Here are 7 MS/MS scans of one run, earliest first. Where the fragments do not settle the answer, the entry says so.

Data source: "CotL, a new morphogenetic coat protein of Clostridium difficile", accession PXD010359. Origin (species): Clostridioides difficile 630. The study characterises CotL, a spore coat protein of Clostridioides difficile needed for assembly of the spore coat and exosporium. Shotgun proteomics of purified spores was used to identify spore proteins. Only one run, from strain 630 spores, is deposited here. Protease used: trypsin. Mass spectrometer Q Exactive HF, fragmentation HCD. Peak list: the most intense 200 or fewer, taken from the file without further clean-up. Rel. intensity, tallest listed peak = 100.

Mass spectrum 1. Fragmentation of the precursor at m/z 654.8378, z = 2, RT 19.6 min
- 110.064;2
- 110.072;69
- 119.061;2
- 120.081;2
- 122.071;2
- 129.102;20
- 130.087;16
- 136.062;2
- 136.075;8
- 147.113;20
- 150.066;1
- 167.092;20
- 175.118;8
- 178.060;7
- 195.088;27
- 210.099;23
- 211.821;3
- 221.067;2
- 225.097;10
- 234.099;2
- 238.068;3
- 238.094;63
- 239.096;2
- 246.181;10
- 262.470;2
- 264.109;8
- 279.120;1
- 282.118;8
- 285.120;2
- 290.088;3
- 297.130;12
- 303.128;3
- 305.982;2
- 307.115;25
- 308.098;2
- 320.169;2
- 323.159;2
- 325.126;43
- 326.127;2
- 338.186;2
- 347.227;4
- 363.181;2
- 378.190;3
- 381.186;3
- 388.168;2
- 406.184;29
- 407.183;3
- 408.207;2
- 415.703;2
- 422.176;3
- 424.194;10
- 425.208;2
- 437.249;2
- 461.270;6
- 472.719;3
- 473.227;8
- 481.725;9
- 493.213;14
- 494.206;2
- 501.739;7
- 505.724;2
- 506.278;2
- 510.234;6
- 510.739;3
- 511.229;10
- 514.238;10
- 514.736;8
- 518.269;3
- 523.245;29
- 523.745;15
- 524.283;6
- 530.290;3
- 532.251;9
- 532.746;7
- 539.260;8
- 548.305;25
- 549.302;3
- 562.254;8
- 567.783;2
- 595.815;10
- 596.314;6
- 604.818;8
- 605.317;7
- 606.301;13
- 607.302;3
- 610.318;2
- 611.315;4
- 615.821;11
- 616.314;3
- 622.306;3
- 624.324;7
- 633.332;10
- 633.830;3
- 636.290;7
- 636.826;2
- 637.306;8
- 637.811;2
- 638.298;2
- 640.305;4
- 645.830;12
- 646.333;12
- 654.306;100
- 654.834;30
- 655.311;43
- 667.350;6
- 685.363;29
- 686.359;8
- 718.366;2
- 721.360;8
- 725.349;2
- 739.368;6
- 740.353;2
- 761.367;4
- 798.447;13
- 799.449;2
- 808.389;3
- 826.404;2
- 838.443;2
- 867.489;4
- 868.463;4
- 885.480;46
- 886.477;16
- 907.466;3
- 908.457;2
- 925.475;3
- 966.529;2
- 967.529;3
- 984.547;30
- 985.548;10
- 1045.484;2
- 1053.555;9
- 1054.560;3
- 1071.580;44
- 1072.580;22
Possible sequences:
1. [Carbamyl]-GHSVSIHSNTVK	90%
Fragment ions:
| m/z | ion |
|---|---|
| 110.072 | imm. H |
| 129.102 | y1-18 |
| 130.087 | y1-17 |
| 147.113 | y1 |
| 210.099 | a2 |
| 225.097 | internal-HS |
| 238.094 | b2 |
| 239.096 | b2 M+1 |
| 246.181 | y2 |
| 285.120 | internal-SNT-18 |
| 297.130 | a3 |
| 303.128 | internal-SNT |
| 307.115 | b3-18 |
| 325.126 | b3 |
| 326.127 | b3 M+1 |
| 347.227 | y3 |
| 381.186 | b7(2+) |
| 406.184 | b4-18 |
| 415.703 | b8-18(2+) |
| 424.194 | b4 |
| 437.249 | internal-VSIH |
| 461.270 | y4 |
| 472.719 | b9-18(2+) |
| 481.725 | b9(2+) |
| 493.213 | b5-18 |
| 511.229 | b5 |
| 523.245 | b10-18(2+) |
| 523.745 | b10-18(2+) M+1 |
| 530.290 | y5-18 |
| 532.251 | b10(2+) |
| 548.305 | y5 |
| 595.815 | y11-18(2+) |
| 596.314 | y11-18(2+) M+1 |
| 604.818 | y11(2+) |
| 605.317 | y11(2+) M+1 |
| 606.301 | b6-18 |
| 607.302 | b6-18 M+1 |
| 645.830 | p-18(2+) |
| 646.333 | p-18(2+) M+1 |
| 654.834 | p(2+) |
| 667.350 | y6-18 |
| 685.363 | y6 |
| 761.367 | b7 |
| 798.447 | y7 |
| 799.449 | y7 M+1 |
| 885.480 | y8 |
| 886.477 | y8 M+1 |
| 966.529 | y9-18 |
| 967.529 | y9-17 |
| 984.547 | y9 |
| 985.548 | y9 M+1 |
| 1045.484 | b10-18 |
| 1071.580 | y10 |
| 1072.580 | y10 M+1 |

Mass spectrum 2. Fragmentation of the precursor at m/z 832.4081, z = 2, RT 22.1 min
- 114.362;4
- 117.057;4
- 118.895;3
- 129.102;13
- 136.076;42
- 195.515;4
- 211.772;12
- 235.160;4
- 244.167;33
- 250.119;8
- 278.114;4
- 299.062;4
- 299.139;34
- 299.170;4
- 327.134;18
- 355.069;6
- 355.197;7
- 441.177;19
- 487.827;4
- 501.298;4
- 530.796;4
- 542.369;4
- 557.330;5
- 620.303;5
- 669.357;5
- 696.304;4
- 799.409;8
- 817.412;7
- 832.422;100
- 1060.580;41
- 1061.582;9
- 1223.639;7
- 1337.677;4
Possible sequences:
1. YYNYPNK[Carbamidomethyl]YKEPK	30%
2. YYNYPNKYK[Carbamidomethyl]EPK	10%
Fragment ions (best match):
| m/z | ion |
|---|---|
| 129.102 | y1-18 |
| 136.076 | imm. Y |
| 244.167 | y2 |
| 250.119 | internal-YN-28 |
| 278.114 | internal-YN |
| 299.139 | a2 |
| 327.134 | b2 |
| 355.197 | y3-18 |
| 441.177 | b3 |
| 501.298 | y4 |
| 530.796 | y8(2+) |
| 669.357 | y10(2+) |
| 1060.580 | y8 |
| 1061.582 | y8 M+1 |
| 1223.639 | y9 |
| 1337.677 | y10 |

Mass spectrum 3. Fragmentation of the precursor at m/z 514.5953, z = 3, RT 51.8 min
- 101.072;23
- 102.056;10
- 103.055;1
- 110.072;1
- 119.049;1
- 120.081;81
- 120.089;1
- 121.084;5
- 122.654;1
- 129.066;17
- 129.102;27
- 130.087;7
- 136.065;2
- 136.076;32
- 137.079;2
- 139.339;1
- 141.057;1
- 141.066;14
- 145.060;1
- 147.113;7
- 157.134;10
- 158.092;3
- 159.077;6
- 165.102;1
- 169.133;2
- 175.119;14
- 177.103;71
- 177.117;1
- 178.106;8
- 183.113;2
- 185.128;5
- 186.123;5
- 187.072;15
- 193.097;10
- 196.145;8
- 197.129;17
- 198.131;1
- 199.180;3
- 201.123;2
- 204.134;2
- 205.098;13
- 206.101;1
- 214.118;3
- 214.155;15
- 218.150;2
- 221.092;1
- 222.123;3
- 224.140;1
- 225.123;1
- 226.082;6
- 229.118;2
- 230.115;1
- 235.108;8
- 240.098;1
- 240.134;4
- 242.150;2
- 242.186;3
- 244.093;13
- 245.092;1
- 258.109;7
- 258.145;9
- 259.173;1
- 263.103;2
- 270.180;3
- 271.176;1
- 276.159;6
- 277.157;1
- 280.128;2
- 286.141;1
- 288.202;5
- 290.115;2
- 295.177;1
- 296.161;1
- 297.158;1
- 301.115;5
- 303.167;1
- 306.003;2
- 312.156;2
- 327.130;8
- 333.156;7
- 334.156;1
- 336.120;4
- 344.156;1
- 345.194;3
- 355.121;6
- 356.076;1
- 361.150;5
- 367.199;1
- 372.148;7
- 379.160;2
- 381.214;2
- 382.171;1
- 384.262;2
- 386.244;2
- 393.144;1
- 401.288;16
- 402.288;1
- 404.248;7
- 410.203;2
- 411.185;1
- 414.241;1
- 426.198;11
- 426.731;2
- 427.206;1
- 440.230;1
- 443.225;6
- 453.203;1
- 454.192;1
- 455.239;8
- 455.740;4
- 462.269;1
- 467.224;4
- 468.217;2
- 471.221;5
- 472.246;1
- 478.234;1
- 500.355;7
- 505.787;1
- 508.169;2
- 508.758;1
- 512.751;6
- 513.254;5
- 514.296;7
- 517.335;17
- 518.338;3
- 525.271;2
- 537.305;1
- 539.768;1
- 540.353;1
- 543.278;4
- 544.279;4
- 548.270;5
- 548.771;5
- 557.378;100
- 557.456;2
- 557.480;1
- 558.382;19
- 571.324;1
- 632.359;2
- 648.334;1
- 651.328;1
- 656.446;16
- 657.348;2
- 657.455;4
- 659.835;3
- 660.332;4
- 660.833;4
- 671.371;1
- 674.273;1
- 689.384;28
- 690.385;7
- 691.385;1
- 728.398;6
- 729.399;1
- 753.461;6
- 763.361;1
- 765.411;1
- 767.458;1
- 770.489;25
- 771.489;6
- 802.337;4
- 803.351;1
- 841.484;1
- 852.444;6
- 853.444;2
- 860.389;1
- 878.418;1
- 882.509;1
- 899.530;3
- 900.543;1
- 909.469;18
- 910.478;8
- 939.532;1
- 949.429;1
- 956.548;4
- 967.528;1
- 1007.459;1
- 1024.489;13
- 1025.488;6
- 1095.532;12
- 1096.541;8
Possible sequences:
1. GFQIAN[Deamidated]GYGDLKEK with an M+1 precursor	90%
Fragment ions:
| m/z | ion |
|---|---|
| 101.072 | imm. Q |
| 102.056 | imm. E |
| 120.081 | imm. F |
| 121.084 | imm. F M+1 |
| 129.102 | y1-18 |
| 130.087 | y1-17 |
| 136.076 | imm. Y |
| 137.079 | imm. Y M+1 |
| 147.113 | y1 |
| 177.103 | a2 |
| 178.106 | a2 M+1 |
| 205.098 | b2 |
| 206.101 | b2 M+1 |
| 244.093 | internal-AN[Deamidated]G |
| 258.145 | y2-18 |
| 259.173 | y4(2+) |
| 276.159 | y2 |
| 286.141 | internal-GDL |
| 333.156 | b3 |
| 334.156 | b3 M+1 |
| 336.120 | internal-N[Deamidated]GY |
| 345.194 | y6(2+) |
| 386.244 | y3-18 |
| 393.144 | internal-N[Deamidated]GYG |
| 404.248 | y3 |
| 426.731 | y7(2+) |
| 455.239 | y8(2+) |
| 455.740 | y8(2+) M+1 |
| 512.751 | y9(2+) |
| 513.254 | y9(2+) M+1 |
| 517.335 | y4 |
| 518.338 | y4 M+1 |
| 548.270 | y10(2+) |
| 548.771 | y10(2+) M+1 |
| 632.359 | y5 |
| 659.835 | y12-18(2+) |
| 660.332 | y12-17(2+) |
| 660.833 | y12-17(2+) M+1 |
| 671.371 | y6-18 |
| 689.384 | y6 |
| 690.385 | y6 M+1 |
| 691.385 | y6 M+2 |
| 852.444 | y7 |
| 853.444 | y7 M+1 |
| 909.469 | y8 |
| 910.478 | y8 M+1 |
| 1007.459 | y9-17 |
| 1024.489 | y9 |
| 1025.488 | y9 M+1 |
| 1095.532 | y10 |
| 1096.541 | y10 M+1 |

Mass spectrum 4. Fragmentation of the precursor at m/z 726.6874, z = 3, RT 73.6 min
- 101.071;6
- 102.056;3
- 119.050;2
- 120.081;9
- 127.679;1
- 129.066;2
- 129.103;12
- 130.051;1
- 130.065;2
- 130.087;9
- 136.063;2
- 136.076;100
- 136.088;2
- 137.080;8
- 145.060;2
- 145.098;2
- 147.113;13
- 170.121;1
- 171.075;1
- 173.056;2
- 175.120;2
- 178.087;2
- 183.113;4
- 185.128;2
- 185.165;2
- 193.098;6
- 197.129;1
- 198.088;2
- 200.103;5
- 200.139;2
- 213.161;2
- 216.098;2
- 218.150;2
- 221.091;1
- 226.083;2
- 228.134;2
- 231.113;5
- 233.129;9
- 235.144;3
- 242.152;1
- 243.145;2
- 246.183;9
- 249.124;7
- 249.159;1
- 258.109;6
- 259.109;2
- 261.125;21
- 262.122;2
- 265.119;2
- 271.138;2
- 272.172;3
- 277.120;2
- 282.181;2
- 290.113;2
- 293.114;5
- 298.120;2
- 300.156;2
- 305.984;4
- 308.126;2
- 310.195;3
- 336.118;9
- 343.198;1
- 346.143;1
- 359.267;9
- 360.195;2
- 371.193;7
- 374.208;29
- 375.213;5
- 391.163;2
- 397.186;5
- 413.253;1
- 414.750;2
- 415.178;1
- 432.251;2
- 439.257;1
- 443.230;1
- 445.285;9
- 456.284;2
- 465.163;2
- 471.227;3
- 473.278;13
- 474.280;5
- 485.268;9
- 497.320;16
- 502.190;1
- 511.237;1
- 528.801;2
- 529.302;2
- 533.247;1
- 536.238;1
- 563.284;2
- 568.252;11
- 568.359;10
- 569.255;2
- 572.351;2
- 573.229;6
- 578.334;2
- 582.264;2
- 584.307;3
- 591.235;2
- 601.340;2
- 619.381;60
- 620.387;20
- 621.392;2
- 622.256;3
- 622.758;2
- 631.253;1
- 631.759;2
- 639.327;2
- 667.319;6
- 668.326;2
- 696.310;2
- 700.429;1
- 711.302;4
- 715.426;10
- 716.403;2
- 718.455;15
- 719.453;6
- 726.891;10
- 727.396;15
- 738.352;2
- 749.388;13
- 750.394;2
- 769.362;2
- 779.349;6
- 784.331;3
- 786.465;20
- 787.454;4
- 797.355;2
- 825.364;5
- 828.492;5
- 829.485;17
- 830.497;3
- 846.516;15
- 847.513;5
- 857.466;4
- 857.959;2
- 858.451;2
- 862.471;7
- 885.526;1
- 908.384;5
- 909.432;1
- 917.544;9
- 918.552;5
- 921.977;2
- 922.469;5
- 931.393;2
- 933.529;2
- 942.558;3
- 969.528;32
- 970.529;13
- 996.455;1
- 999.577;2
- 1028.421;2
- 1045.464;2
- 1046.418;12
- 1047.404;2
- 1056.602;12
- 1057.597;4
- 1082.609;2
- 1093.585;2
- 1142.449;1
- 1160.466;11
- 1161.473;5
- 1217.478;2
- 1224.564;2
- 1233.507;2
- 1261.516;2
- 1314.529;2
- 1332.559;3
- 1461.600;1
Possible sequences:
1. N[Deamidated]GYEYRFDNTAQVPYLVK	98%
Fragment ions:
| m/z | ion |
|---|---|
| 101.071 | imm. Q |
| 102.056 | imm. E |
| 120.081 | imm. F |
| 129.103 | y1-18 |
| 130.087 | y1-17 |
| 136.076 | imm. Y |
| 137.080 | imm. Y M+1 |
| 145.060 | a2 |
| 147.113 | y1 |
| 173.056 | b2 |
| 185.165 | internal-LV-28 |
| 193.098 | internal-GY-28 |
| 197.129 | internal-VP |
| 198.088 | internal-NT-18 |
| 200.103 | internal-AQ |
| 200.139 | internal-QV-28 |
| 213.161 | internal-LV |
| 216.098 | internal-NT |
| 221.091 | internal-GY |
| 228.134 | internal-QV |
| 233.129 | internal-PY-28 |
| 246.183 | y2 |
| 261.125 | internal-PY |
| 265.119 | internal-YE-28 |
| 293.114 | internal-YE |
| 308.126 | a3 |
| 310.195 | y5(2+) |
| 336.118 | b3 |
| 359.267 | y3 |
| 360.195 | internal-VPY |
| 374.208 | internal-PYL |
| 375.213 | internal-PYL M+1 |
| 465.163 | b4 |
| 473.278 | internal-VPYL |
| 474.280 | internal-VPYL M+1 |
| 533.247 | internal-RFDN |
| 619.381 | y5 |
| 620.387 | y5 M+1 |
| 621.392 | y5 M+2 |
| 622.256 | b10-18(2+) |
| 622.758 | b10-18(2+) M+1 |
| 631.253 | b10(2+) |
| 631.759 | b10(2+) M+1 |
| 718.455 | y6 |
| 719.453 | y6 M+1 |
| 784.331 | b6 |
| 829.485 | y7-17 |
| 846.516 | y7 |
| 847.513 | y7 M+1 |
| 857.466 | y14(2+) |
| 917.544 | y8 |
| 918.552 | y8 M+1 |
| 921.977 | y15(2+) |
| 931.393 | b7 |
| 1028.421 | b8-18 |
| 1046.418 | b8 |
| 1142.449 | b9-18 |
| 1160.466 | b9 |
| 1161.473 | b9 M+1 |
| 1261.516 | b10 |
| 1314.529 | b11-18 |
| 1332.559 | b11 |

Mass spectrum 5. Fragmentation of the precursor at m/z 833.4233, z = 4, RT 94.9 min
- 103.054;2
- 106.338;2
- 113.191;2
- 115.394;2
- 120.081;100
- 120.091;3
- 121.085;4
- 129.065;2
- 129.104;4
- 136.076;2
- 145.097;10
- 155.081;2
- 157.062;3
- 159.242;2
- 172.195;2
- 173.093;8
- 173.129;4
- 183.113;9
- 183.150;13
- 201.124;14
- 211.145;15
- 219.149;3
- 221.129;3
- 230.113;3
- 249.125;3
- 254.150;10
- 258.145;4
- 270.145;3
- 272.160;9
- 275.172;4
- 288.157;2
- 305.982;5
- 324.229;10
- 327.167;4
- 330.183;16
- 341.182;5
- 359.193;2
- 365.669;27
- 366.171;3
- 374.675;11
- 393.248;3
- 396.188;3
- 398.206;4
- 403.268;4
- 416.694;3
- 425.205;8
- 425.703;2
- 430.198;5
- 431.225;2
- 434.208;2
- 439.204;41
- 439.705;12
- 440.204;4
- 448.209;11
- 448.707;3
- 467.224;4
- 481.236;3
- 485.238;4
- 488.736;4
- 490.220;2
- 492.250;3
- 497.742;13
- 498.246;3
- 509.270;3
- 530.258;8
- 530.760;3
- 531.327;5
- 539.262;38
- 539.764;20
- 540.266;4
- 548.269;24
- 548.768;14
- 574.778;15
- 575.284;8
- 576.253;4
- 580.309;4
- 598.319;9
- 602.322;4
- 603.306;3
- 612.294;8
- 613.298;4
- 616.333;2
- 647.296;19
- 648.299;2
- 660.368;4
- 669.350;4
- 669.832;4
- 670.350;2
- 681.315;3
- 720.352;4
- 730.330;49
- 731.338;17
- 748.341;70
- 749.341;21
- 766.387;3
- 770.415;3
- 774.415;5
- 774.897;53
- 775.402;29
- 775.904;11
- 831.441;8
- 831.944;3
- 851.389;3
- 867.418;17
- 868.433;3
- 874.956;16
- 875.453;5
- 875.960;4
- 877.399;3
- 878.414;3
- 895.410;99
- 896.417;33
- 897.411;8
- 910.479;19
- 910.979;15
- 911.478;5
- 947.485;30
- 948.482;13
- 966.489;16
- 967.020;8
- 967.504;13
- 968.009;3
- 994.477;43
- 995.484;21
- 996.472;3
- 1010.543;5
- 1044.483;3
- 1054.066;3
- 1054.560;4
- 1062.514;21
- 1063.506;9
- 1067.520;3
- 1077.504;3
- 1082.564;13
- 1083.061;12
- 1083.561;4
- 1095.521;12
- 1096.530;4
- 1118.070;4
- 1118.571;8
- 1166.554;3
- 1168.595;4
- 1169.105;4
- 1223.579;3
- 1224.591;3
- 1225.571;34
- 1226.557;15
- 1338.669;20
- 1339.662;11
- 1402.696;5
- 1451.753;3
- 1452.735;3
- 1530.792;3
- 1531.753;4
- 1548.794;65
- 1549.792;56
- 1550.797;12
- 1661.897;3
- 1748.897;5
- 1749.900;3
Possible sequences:
1. RC[Carbamidomethyl]ASTATFVTAGSSLASLPILYN[Deamidated]GTEEQKQK with an M+1 precursor	90%
Fragment ions:
| m/z | ion |
|---|---|
| 120.081 | imm. F |
| 121.085 | imm. F M+1 |
| 129.065 | internal-AG |
| 129.104 | y1-18 |
| 136.076 | imm. Y |
| 145.097 | internal-TA-28 |
| 155.081 | internal-TA-18 |
| 173.093 | internal-TA |
| 173.129 | internal-VT-28 |
| 183.113 | internal-VT-18 |
| 183.150 | internal-LP-28 |
| 201.124 | internal-VT |
| 211.145 | internal-LP |
| 221.129 | internal-TF-28 |
| 230.113 | internal-TAG |
| 249.125 | internal-TF |
| 254.150 | internal-VTA-18 |
| 258.145 | y2-17 |
| 270.145 | internal-SSL-18 |
| 272.160 | internal-VTA |
| 275.172 | y2 |
| 288.157 | internal-SSL |
| 324.229 | internal-LPI |
| 359.193 | internal-SSLA |
| 365.669 | b7-18(2+) |
| 366.171 | b7-18(2+) M+1 |
| 374.675 | b7(2+) |
| 403.268 | y3 |
| 439.204 | b8-18(2+) |
| 439.705 | b8-18(2+) M+1 |
| 440.204 | b8-18(2+) M+2 |
| 448.209 | b8(2+) |
| 448.707 | b8(2+) M+1 |
| 488.736 | b9-18(2+) |
| 497.742 | b9(2+) |
| 498.246 | b9(2+) M+1 |
| 531.327 | y4 |
| 539.262 | b10-18(2+) |
| 539.764 | b10-18(2+) M+1 |
| 540.266 | b10-18(2+) M+2 |
| 548.269 | b10(2+) |
| 548.768 | b10(2+) M+1 |
| 574.778 | b11-18(2+) |
| 575.284 | b11-18(2+) M+1 |
| 576.253 | b5 |
| 602.322 | internal-PILYN[Deamidated] |
| 612.294 | b12(2+) |
| 647.296 | b6 |
| 648.299 | b6 M+1 |
| 660.368 | y5 |
| 669.832 | y11(2+) |
| 720.352 | a7 |
| 730.330 | b7-18 |
| 731.338 | b7-18 M+1 |
| 748.341 | b7 |
| 749.341 | b7 M+1 |
| 766.387 | y13-17(2+) |
| 774.897 | y13(2+) |
| 775.402 | y13(2+) M+1 |
| 775.904 | y13(2+) M+2 |
| 831.441 | y14(2+) |
| 831.944 | y14(2+) M+1 |
| 867.418 | a8 |
| 874.956 | y15(2+) |
| 875.453 | y15(2+) M+1 |
| 875.960 | y15(2+) M+2 |
| 877.399 | b8-18 |
| 895.410 | b8 |
| 896.417 | b8 M+1 |
| 910.479 | y16(2+) |
| 910.979 | y16(2+) M+1 |
| 911.478 | y16(2+) M+2 |
| 947.485 | y8 |
| 948.482 | y8 M+1 |
| 966.489 | a9 |
| 967.020 | y17(2+) |
| 994.477 | b9 |
| 995.484 | b9 M+1 |
| 1010.543 | y18(2+) |
| 1044.483 | y9-18 |
| 1054.066 | y19(2+) |
| 1054.560 | y19(2+) M+1 |
| 1062.514 | y9 |
| 1077.504 | b10-18 |
| 1082.564 | y20(2+) |
| 1083.061 | y20(2+) M+1 |
| 1083.561 | y20(2+) M+2 |
| 1095.521 | b10 |
| 1096.530 | b10 M+1 |
| 1118.070 | y21(2+) |
| 1118.571 | y21(2+) M+1 |
| 1166.554 | b11 |
| 1168.595 | y22(2+) |
| 1169.105 | y22(2+) M+1 |
| 1223.579 | b12 |
| 1224.591 | b12 M+1 |
| 1225.571 | y10 |
| 1338.669 | y11 |
| 1339.662 | y11 M+1 |
| 1451.753 | y12 |
| 1530.792 | y13-18 |
| 1531.753 | y13-17 |
| 1548.794 | y13 |
| 1549.792 | y13 M+1 |
| 1550.797 | y13 M+2 |
| 1661.897 | y14 |
| 1748.897 | y15 |
| 1749.900 | y15 M+1 |

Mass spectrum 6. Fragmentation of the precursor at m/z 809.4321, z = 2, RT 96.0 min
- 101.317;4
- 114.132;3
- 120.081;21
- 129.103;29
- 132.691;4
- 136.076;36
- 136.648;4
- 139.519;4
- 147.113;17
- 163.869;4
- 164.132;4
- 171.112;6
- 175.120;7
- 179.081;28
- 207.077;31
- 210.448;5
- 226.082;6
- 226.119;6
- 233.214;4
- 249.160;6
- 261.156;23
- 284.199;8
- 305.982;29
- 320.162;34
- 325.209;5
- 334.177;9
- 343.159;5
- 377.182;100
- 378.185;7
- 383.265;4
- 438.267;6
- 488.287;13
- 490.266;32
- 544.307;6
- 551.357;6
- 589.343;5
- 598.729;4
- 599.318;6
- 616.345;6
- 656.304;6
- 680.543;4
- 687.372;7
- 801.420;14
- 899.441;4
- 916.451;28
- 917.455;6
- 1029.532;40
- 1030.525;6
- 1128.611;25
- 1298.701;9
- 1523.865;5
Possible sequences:
1. [Carbamyl]-YIGLVLDNAQNINK	90%
Fragment ions:
| m/z | ion |
|---|---|
| 129.103 | y1-18 |
| 136.076 | imm. Y |
| 147.113 | y1 |
| 171.112 | internal-IG |
| 179.081 | a1 |
| 207.077 | b1 |
| 261.156 | y2 |
| 284.199 | internal-IGL |
| 320.162 | b2 |
| 343.159 | internal-LDN |
| 377.182 | b3 |
| 378.185 | b3 M+1 |
| 383.265 | internal-IGLV |
| 488.287 | y4 |
| 490.266 | b4 |
| 589.343 | b5 |
| 599.318 | y5-17 |
| 616.345 | y5 |
| 687.372 | y6 |
| 801.420 | y7 |
| 916.451 | y8 |
| 917.455 | y8 M+1 |
| 1029.532 | y9 |
| 1128.611 | y10 |
| 1298.701 | y12 |

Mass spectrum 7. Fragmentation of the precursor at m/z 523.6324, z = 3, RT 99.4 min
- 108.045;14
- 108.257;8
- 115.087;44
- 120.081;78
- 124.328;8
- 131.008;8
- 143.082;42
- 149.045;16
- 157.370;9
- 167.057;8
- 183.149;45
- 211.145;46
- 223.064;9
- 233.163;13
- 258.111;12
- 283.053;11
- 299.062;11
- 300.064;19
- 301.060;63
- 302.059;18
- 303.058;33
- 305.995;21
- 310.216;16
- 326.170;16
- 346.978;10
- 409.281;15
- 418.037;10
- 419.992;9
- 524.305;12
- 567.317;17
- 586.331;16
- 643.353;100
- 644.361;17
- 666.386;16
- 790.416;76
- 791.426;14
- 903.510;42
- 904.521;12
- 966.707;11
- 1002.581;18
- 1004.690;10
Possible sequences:
1. AADPIVVLFGATS[Dehydrated]IGR	20%
2. AADPIVVLFGAT[Dehydrated]SIGR	15%
Fragment ions (best match):
| m/z | ion |
|---|---|
| 115.087 | a2 |
| 120.081 | imm. F |
| 143.082 | b2 |
| 183.149 | internal-PI-28 |
| 211.145 | internal-PI |
| 258.111 | b3 |
| 310.216 | internal-PIV |
| 409.281 | internal-PIVV |
| 567.317 | b6 |
| 586.331 | y6 |
| 643.353 | y7 |
| 644.361 | y7 M+1 |
| 666.386 | b7 |
| 790.416 | y8 |
| 791.426 | y8 M+1 |
| 903.510 | y9 |
| 904.521 | y9 M+1 |
| 1002.581 | y10 |